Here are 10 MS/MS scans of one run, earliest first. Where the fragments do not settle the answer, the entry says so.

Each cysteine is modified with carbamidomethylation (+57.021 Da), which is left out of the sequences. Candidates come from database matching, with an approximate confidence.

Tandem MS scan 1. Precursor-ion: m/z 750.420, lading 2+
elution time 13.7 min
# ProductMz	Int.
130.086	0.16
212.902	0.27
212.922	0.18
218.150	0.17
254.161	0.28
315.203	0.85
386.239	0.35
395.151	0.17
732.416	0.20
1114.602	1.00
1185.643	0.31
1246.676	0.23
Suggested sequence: PRPAAPAAPVADAPAK, probability 90%
Chemical formula: C67H110N20O19
Explained peaks: b12 1114.602, y3 315.203, y4 386.239, b13 1185.643, b2 254.161, y14 1246.676, b8 732.416, y2 218.150, y1-NH3 130.086

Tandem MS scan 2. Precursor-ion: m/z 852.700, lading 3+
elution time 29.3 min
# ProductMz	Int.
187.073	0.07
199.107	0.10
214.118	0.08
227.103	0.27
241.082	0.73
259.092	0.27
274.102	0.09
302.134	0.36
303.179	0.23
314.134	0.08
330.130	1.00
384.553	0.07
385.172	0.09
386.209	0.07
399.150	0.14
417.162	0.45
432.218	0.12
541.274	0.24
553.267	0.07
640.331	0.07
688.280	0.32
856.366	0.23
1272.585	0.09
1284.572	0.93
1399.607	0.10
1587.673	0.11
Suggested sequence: [Acetyl]-TDASPAPESASTDPSTDEDVHEQK, probability 90%
Chemical formula: C103H158N28O48
Explained peaks: b3 330.130, y11 1284.572, b2-H2O 241.082, b4 417.162, a3 302.134, b2 259.092, PE internal 227.103, y4 541.274, b4-H2O 399.150, y14 1587.673, PE-CO internal 199.107, y12 1399.607, DAS internal 274.102, APES internal 385.172, PES internal 314.134, DA internal 187.073, y5 640.331, y3-H2O 386.209

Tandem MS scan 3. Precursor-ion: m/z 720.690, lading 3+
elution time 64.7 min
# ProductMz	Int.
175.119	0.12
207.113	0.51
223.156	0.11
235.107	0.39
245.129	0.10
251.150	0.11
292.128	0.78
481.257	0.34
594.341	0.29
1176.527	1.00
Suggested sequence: SFGVPFVHIPSGDKAAMEDR, probability 60%
Explained peaks: y11 1176.527, b3 292.128, a2 207.113, b2 235.107, PFVH internal 481.257, PFVHI internal 594.341, y1 175.119, HI internal 251.150, HI-CO internal 223.156, PF internal 245.129

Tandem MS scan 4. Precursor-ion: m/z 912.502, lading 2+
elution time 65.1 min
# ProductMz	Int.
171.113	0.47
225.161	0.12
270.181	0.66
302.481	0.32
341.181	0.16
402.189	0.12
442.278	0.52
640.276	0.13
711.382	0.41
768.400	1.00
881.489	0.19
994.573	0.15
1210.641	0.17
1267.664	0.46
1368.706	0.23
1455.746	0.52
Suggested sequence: VAVVSTGSELLGPGDAPVR, probability 99%
Chemical formula: C79H134N22O27
Explained peaks: y8 768.400, b3 270.181, y4 442.278, y15 1455.746, b2 171.113, y13 1267.664, y7 711.382, y14 1368.706, y9 881.489, y12 1210.641, y10 994.573

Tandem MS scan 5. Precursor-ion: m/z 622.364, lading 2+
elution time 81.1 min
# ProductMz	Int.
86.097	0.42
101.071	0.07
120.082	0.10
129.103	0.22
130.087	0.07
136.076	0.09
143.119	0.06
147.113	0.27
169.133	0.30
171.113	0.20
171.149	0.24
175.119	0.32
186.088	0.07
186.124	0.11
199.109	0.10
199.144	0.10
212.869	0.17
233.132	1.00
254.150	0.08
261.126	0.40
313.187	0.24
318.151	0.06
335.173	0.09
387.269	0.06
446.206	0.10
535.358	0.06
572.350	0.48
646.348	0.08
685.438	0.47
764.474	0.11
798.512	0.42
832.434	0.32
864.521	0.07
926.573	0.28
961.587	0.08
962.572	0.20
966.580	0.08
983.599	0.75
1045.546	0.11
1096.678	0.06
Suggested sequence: M[Oxidation]LGQLLGQVLR, probability 99%
Chemical formula: C54H98N16O15S
Explained peaks: a2 233.132, y9 983.599, y5 572.350, y6 685.438, Imm-L/I 86.097, y7 798.512, b2 261.126, y1 175.119, y8 926.573, LG internal 171.113, b4 446.206, y9-NH3 966.580, b3-CH4SO 254.150, Imm-Q 101.071, GQ internal 186.088, y10 1096.678, LG-CO internal 143.119, b3 318.151, y3 387.269
Likely co-fragmented peptide: VVNVWDVVSAR/2 at m/z 622.34, with b2 199.144, b3 313.187, y6 646.348, y7 832.434, y9 1045.546

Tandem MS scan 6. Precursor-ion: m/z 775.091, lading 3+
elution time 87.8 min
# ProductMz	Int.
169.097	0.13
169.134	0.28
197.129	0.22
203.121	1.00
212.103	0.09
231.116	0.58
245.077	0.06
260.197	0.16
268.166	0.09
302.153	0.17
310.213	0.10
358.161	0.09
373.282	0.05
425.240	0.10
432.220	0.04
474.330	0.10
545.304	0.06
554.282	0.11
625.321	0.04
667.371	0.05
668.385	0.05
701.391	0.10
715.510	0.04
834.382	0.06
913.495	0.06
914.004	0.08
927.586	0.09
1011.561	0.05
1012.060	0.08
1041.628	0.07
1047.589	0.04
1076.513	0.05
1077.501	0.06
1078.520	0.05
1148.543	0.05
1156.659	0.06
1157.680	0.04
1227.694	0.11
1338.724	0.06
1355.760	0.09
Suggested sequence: MVAPVLDEIQADNPDKITILK, probability 99%
Chemical formula: C103H175N25O33S
Protein: Thioredoxin (trxA, A0ACD4B5X6)
Explained peaks: a2 203.121, b2 231.116, PV-CO internal 169.134, PV internal 197.129, b3 302.153, y2 260.197, AP internal 169.097, PVLDE internal 554.282, y11 1227.694, PVL internal 310.213, PVLD internal 425.240, y4 474.330, VAP internal 268.166, NP internal 212.103, y12 1355.760, y8 927.586, LDE internal 358.161, y18²⁺ M+1 1012.060, y16²⁺ M+1 914.004, y9 1041.628, y10 1156.659, DE internal 245.077, y16²⁺ 913.495, y12-NH3 1338.724, y18²⁺ 1011.561, PVLDEI internal 667.371, y3 373.282, y6 715.510

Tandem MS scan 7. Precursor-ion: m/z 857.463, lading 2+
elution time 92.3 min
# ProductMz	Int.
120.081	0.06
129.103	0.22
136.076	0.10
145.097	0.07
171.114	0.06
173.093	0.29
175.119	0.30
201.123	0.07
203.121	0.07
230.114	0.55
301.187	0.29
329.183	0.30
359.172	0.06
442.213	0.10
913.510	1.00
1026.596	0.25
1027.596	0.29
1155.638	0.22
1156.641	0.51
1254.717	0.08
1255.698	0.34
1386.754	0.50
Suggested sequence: TAGVMVEIPASALLADR, probability 99%
Chemical formula: C74H128N20O24S
Explained peaks: y9 913.510, b3 230.114, y1 175.119, b4 329.183, b2 173.093, y10 M+1 1027.596, a4 301.187, y10 1026.596, y11 1155.638, b5-H2O 442.213, y12 1254.717, a2 145.097, AGVM internal 359.172

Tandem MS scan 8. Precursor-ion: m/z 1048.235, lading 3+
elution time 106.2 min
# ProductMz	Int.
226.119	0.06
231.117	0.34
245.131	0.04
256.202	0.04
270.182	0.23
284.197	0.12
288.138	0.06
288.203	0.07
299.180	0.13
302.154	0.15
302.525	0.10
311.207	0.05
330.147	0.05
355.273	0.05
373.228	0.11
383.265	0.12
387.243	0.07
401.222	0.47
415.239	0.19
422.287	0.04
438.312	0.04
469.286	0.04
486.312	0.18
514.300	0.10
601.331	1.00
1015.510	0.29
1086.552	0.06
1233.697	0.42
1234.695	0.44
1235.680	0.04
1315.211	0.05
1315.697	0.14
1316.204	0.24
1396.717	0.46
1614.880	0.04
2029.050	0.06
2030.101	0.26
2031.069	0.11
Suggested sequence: VMLGIPAGLLSGLGRPVDPAAAAPTTDPSELR, probability 90%
Chemical formula: C138H232N38O43S
Explained peaks: y5 601.331, b4 401.222, y14 1396.717, b2 231.117, y9 1015.510, MLGI internal 415.239, a5 486.312, MLG internal 302.154, LGI internal 284.197, a4 373.228, b5 514.300, y2 288.203, y10 1086.552, PAG internal 226.119, y27²⁺ 1315.211, ML internal 245.131

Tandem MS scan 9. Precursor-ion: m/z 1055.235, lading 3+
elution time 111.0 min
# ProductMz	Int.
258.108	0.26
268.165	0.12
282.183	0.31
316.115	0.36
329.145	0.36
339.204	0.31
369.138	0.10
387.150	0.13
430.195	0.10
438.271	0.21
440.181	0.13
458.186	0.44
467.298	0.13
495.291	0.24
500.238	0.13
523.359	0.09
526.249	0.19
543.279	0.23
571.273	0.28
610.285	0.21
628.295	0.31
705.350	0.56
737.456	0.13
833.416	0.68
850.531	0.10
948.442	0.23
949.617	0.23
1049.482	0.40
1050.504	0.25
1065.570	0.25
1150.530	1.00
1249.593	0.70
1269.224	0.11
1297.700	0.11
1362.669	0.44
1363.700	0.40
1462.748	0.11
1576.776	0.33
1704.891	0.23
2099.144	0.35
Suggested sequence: AAGEELGPLAGVPLAIKDVLVTTDQPTTSGSR, probability 90%
Chemical formula: C137H231N37O48
Explained peaks: y11 1150.530, y12 1249.593, y8 833.416, y7 705.350, b5 458.186, y13 1362.669, y10 1049.482, b4 329.145, GEE internal 316.115, y20 2099.144, y15 1576.776, b7 628.295, PLA internal 282.183, GPLA internal 339.204, b6 571.273, AGE internal 258.108, b12 1065.570, y9 948.442, y16 1704.891, a6 543.279, b7-H2O 610.285, PLAGV internal 438.271, AGEE internal 387.150, b5-H2O 440.181, LGP internal 268.165, a5 430.195, PLAIK internal 523.359

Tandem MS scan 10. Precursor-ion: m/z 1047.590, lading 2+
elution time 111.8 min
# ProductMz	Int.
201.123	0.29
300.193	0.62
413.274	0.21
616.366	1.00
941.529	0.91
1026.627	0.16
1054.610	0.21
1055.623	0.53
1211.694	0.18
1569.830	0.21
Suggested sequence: SLVLLENDGVLPLDPTSALK, probability 90%
Chemical formula: C94H160N22O31
Explained peaks: y6 616.366, y9 941.529, b3 300.193, b2 201.123, b4 413.274, y10 1054.610

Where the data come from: Species sampled: Microbacterium sp. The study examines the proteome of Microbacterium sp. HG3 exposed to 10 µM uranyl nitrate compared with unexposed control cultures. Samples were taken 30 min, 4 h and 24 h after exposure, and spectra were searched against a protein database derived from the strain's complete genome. Experimental condition: strain: HG3. enzyme=trypsin. Note that the instrument was Q Exactive HF.